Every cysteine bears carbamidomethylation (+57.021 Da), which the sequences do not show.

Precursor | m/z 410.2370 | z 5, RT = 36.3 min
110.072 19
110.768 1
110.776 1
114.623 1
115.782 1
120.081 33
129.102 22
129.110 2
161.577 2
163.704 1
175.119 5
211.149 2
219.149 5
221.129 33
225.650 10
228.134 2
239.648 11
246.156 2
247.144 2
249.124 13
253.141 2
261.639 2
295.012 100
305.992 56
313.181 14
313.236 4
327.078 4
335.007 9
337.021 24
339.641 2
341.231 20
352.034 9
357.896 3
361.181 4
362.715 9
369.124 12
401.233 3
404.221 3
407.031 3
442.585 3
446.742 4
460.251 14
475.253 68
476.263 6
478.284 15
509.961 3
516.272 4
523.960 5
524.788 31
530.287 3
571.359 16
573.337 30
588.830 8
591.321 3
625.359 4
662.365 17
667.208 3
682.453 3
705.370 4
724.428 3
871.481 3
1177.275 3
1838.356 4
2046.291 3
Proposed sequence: RALHFVFKVGNRFQTAR
Probability correct: 99%
Modifications: none
Molecular formula: C94H147N31O21
Monoisotopic mass: 2046.1388 Da
Species: Homo sapiens
Stretches of unproven order: R1-L3, N11-T15
Peak identities: immonium H at 110.072 | immonium F at 120.081 | y1 at 175.119 | b4++ at 239.648 | y2 at 246.156 | b5++ at 313.181 | a3 at 313.236 | b3 at 341.231 | b6++ at 362.715 | y7++ at 446.742 | y8++ at 475.253 | b4 at 478.284 | y9-NH3++ at 516.272 | y13+++ at 523.960 | y9++ at 524.788 | y10++ at 588.830 | b5 at 625.359 | y11++ at 662.365 | b6 at 724.428

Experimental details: The specimen is from Homo sapiens. Cleavage enzyme: trypsin. Fragmentation type: HCD.